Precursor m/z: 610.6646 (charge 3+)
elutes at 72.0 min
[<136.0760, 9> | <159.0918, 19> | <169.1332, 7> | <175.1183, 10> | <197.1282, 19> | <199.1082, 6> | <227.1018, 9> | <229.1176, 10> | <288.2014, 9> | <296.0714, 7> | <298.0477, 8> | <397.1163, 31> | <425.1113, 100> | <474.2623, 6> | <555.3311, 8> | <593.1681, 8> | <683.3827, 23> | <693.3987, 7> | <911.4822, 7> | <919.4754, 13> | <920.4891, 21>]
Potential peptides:
1. RVLADAGIDPEYLELR - fairly high
Mods: none
Chemical formula: C81H132N22O26
Theoretical neutral mass: 1828.9683 Da
Mass error: +2.0 ppm
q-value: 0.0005
Order taken from the database: R1-D5, A6-G7, I8-D9, P10-E11, Y12-E14
Assignments: 175.1183 y1+; 288.2014 y2+; 693.3987 y5+; 919.4754 y7+; 555.3311 b5+; 683.3827 b7+; 911.4822 b9+; 136.0760 immonium Y

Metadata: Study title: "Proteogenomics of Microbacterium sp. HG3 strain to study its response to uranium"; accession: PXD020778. The biological source of the sample is Microbacterium sp. Sample details: strain: HG3. Protein digestion was performed with trypsin. The experiment used Q Exactive HF as its mass spectrometer.